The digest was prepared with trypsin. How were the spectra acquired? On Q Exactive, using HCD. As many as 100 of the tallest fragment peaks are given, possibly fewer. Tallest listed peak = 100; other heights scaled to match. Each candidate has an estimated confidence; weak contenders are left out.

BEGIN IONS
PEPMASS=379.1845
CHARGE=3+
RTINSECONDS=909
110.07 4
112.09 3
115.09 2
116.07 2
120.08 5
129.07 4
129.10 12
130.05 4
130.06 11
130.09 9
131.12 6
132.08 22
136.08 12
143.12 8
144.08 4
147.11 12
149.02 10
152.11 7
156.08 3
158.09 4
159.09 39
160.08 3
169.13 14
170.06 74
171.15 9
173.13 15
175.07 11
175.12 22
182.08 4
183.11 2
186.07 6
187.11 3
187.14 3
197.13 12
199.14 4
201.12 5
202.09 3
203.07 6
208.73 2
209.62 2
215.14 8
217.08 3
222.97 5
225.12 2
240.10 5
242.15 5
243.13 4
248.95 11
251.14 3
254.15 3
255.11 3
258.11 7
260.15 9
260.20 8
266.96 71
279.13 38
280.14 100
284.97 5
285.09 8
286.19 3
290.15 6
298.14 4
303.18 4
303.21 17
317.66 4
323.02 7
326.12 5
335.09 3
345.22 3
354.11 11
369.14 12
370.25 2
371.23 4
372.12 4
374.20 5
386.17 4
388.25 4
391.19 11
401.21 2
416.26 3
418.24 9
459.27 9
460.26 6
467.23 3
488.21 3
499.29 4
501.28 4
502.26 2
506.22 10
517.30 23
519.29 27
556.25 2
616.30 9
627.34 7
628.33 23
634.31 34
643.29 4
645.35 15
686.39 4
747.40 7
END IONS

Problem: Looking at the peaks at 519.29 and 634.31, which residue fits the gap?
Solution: The two peaks differ by 115.02; this matches aspartate (D), residue mass 115.03.

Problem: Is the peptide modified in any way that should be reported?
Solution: No, nothing to report.

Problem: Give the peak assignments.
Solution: Imm-W (159.09), y5 (634.31), y4 (519.29), y2 (303.21), y1 (147.11), y1-18 (129.10), y1-17 (130.09), y3 (418.24), y4^2+ (260.15), y5-18 (616.30), y2^2+ (152.11), y6 (747.40), y6^2+ (374.20), y4-18 (501.28), y5^2+ (317.66), y4-18^2+ (251.14), internal-DTDR (488.21), y2-17 (286.19), Imm-R-17 (112.09), y3-17 (401.21), y3^2+ (209.62), y4-17 (502.26)

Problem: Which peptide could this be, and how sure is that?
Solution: WDSLDTDRK
Estimated confidence: confident, 99%
Could also be: none